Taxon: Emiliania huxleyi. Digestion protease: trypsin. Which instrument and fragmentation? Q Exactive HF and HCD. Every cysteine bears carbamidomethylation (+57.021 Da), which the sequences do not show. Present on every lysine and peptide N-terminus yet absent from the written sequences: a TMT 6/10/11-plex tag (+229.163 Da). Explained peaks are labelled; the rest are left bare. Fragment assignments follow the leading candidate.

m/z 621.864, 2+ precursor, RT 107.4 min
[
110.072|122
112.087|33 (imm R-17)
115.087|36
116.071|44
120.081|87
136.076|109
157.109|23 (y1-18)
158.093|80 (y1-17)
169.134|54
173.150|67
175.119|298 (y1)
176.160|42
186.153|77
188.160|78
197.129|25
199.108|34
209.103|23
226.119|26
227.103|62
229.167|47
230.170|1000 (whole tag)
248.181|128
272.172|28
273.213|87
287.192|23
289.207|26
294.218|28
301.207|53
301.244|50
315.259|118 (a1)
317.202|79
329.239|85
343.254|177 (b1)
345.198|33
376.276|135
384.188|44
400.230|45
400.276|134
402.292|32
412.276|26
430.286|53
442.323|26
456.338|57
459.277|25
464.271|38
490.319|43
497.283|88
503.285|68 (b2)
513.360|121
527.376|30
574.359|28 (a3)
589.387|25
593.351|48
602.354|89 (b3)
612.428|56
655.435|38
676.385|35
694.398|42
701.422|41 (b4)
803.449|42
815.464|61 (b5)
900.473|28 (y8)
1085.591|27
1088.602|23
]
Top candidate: LCVVNPVGR
Match confidence: 99%
Modified residues: only the fixed ones
Theoretical neutral mass: 1241.7117 Da
Matched intensity: 42%
Bond coverage: 6 of 8